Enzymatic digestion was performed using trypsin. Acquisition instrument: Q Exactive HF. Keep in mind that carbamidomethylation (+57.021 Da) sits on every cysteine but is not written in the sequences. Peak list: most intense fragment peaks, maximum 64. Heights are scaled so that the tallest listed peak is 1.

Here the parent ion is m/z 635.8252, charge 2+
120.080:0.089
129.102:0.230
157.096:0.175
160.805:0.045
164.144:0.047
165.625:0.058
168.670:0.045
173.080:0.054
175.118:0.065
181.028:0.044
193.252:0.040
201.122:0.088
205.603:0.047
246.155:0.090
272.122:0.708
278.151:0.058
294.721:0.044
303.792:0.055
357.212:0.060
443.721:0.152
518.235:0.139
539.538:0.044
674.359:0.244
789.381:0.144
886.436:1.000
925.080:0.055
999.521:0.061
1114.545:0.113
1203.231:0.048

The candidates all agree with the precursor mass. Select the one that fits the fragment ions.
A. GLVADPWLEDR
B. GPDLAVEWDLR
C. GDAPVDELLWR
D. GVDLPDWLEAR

Select D (GVDLPDWLEAR).

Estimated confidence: 0.99
Fragment ions: [(175.118, "y1"), (246.155, "y2"), (674.359, "y5"), (789.381, "y6"), (886.436, "y7"), (443.721, "y7++"), (999.521, "y8"), (1114.545, "y9"), (157.096, "b2"), (272.122, "b3"), (129.102, "a2")]